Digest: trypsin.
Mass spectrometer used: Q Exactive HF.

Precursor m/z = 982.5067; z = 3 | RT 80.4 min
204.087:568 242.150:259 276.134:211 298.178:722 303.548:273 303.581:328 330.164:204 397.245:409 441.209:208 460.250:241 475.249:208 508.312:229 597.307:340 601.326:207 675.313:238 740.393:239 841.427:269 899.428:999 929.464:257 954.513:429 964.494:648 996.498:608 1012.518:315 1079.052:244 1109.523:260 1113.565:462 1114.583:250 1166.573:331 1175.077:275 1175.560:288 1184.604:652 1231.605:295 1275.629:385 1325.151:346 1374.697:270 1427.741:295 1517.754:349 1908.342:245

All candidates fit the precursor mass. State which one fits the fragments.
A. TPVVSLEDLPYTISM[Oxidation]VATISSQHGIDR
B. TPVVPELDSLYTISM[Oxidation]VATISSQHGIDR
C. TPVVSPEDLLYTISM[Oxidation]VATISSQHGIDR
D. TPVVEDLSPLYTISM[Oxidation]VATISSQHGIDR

It's A: TPVVSLEDLPYTISM[Oxidation]VATISSQHGIDR. b and y ions that find a matching peak: 14 for A, 9 for B, 10 for C and 10 for D.

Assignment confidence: 0.99
Assignments:
m/z 460.25: y4
m/z 597.31: y5
m/z 899.43: y8
m/z 1012.52: y9
m/z 1113.57: y10
m/z 1184.60: y11
m/z 1517.75: y14
m/z 996.50: y18++
m/z 1175.08: y21++
m/z 1231.61: y22++
m/z 298.18: b3
m/z 397.25: b4
m/z 841.43: b8
m/z 954.51: b9
m/z 441.21: y8-H2O++
m/z 1166.57: y11-H2O
m/z 964.49: y18-CH4SO++
m/z 330.16: internal SLE